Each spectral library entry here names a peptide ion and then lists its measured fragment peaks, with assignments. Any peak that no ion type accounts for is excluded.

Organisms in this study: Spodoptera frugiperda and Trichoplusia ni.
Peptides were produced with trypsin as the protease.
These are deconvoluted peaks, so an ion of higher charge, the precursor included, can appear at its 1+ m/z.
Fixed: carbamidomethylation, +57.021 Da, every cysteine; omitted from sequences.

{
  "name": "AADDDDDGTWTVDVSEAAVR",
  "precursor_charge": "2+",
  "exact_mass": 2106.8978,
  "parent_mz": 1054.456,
  "peak_mz": [143.082,175.119,203.067,231.062,258.109,274.105,274.188,302.100,345.224,346.089,373.138,416.262,461.116,488.162,545.306,585.178,632.335,718.216,731.406,846.433,858.272,876.291,945.500,1044.348,1046.549,1214.619,1232.632,1333.676,1390.699,1505.731,1620.750],
  "rel": [4,11,2,7,4,3,2,3,7,10,4,16,10,3,4,3,30,3,32,61,7,7,41,3,100,7,87,27,34,13,16],
  "annotation": ["b2","y1","internal DD-CO","internal DD","b3","internal DGT","y2","internal ADD","y3","internal DDD","b4","y4","internal DDDD","b5","y5","b6-H2O","y6","b7","y7","y8","b9-H2O","b9","y9","b10-H2O","y10","y11-H2O","y11","y12","y13","y14","y15"]
}
Confidence in the match: secure, 99%

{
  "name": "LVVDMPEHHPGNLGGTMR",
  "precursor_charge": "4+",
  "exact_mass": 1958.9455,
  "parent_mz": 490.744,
  "peak_mz": [175.120,185.165,187.108,213.160,215.103,269.125,275.126,314.172,364.164,451.730,464.229,501.221,520.252,521.252,634.337,748.384,805.397,885.421,902.453,1039.507,1176.578,1384.650,1402.663,1533.704,1648.732],
  "rel": [15,77,6,27,24,4,5,13,7,17,19,19,16,68,5,4,6,5,100,12,22,10,84,51,59],
  "annotation": ["y1","a2","internal VD-CO","b2","internal VD","internal PGN","internal HH","internal VVD","internal PEH","y9^2","y4","internal PEHH","y10^2","y5","y6","y7","y8","y9-NH3","y9","y10","y11","y13-H2O","y13","y14","y15"]
}
Confidence in the match: secure, 99%

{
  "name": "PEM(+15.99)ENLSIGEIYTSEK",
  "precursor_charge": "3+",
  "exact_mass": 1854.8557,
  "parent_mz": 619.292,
  "peak_mz": [129.102,136.076,147.113,159.077,171.113,187.071,227.103,258.146,265.118,276.155,277.087,300.156,363.188,374.139,446.221,464.235,503.183,553.228,589.228,600.199,609.290,617.224,627.300,666.310,702.310,713.283,730.309,740.383,753.341,789.345,799.327,817.340,851.411,869.425,908.437,926.448,1039.532,1116.483,1126.567],
  "rel": [2,4,4,2,2,5,2,3,2,4,2,7,15,10,2,23,10,3,3,7,4,38,43,3,8,5,25,28,2,2,46,27,2,16,8,100,24,5,10],
  "annotation": ["y1-H2O","imm(Y)","y1","internal GE-CO","internal IG","internal GE","b2","y2-H2O","internal YT","y2","internal EM(+15.99)","internal IGE","y3","b3","y4-H2O","y4","b4","b5-CH4SO","a5","b5-NH3","y5-H2O","b5","y5","b6-CH4SO","a6","b6-NH3","b6","y6","b7-CH4SO","a7","b7-H2O","b7","y7-H2O","y7","y8-H2O","y8","y9","b10","y10"]
}
Confidence in the match: secure, 99%

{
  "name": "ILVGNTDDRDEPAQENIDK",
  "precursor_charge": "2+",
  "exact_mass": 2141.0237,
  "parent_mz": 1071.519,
  "peak_mz": [129.102,130.086,147.113,199.181,227.176,244.129,262.140,375.225,426.198,489.268,540.238,618.311,729.344,746.368,817.402,914.455,1014.980,1099.536,1200.579,1228.583,1314.632,1368.681,1396.669,1412.634,1429.649,1496.727,1524.733,1544.673,1625.771,1627.732,1653.762,1799.753,1816.795,1915.872,1995.944,2142.034],
  "rel": [2,2,4,12,17,1,14,6,2,8,2,6,2,2,1,10,1,10,7,21,5,6,5,1,6,3,11,1,5,2,12,2,6,14,1,100],
  "annotation": ["y1-H2O","y1-NH3","y1","a2","b2","y2-H2O","y2","y3","internal EPAQ","y4","internal PAQEN","y5","y6-NH3","y6","y7","y8","y18^2","b10","a11","b11","y11","a13","b13","y12-NH3","y12","a14","b14","y13","a15","y14-H2O","b15","y16-NH3","y16","y17","b18","parent"]
}
Confidence in the match: secure, 99%

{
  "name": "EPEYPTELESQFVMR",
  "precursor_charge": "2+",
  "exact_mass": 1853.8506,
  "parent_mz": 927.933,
  "peak_mz": [136.076,175.119,199.108,209.092,227.103,306.160,328.151,338.135,356.144,390.167,501.204,552.292,767.385,896.426,1009.520,1138.561,1239.601,1318.634,1336.657],
  "rel": [7,5,7,7,5,2,2,24,2,1,2,2,12,12,16,12,13,9,100],
  "annotation": ["imm(Y)","y1","a2","b2-H2O","b2","y2","a3","b3-H2O","b3","internal PEY","b4-H2O","y4","y6","y7","y8","y9","y10","y11-H2O","y11"]
}
Confidence in the match: secure, 99%

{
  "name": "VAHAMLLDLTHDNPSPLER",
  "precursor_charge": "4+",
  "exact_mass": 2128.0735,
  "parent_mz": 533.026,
  "peak_mz": [175.119,257.653,308.172,379.210,417.244,510.253,514.299,623.332,697.336,812.434,927.461,1261.620,1317.662,1431.703],
  "rel": [9,10,8,3,3,11,100,16,9,3,3,12,9,84],
  "annotation": ["y1","y4^2","b3","b4","y3","b5","y4","b6","y12^2","y7","y8","y11-NH3","b12","b13"]
}
Confidence in the match: secure, 99%